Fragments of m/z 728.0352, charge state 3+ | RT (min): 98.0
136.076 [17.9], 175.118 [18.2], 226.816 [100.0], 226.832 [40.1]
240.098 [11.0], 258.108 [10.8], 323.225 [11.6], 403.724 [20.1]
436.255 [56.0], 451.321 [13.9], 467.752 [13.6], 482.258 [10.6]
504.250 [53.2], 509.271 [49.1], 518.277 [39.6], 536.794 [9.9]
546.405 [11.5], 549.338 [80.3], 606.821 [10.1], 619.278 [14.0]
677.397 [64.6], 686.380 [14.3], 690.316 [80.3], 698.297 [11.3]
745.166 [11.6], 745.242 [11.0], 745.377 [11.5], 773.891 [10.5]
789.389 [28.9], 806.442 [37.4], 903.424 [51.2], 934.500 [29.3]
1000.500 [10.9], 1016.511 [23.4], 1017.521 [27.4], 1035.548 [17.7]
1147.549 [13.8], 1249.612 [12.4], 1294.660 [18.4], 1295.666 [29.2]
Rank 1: (tmtpro)-MIQEQTMLNVADNSGAR
Chance of being right: 99%
Runners-up: none in contention
Modifications: a TMTpro tag on the N-terminus
Chemical formula: C83[13C]7H153N25[15N]2O31S2
Bonds covered: 13 of 16
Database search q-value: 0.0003
Precursor neutral mass: 2181.084 Da
Order taken from the database: N13-A16
Fragment ions: 175.12 = y1 | 240.10 = QE-H2O internal | 258.11 = QE internal | 436.26 = b1 | 504.25 = y5 | 549.34 = b2 | 619.28 = y6 | 677.40 = b3 | 690.32 = y7 | 789.39 = y8 | 806.44 = b4 | 903.42 = y9 | 934.50 = b5 | 1016.51 = y10 | 1017.52 = b6-H2O | 1035.55 = b6 | 1147.55 = y11

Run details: The enzyme used for digestion was trypsin. Spectrometer: Orbitrap Fusion Lumos.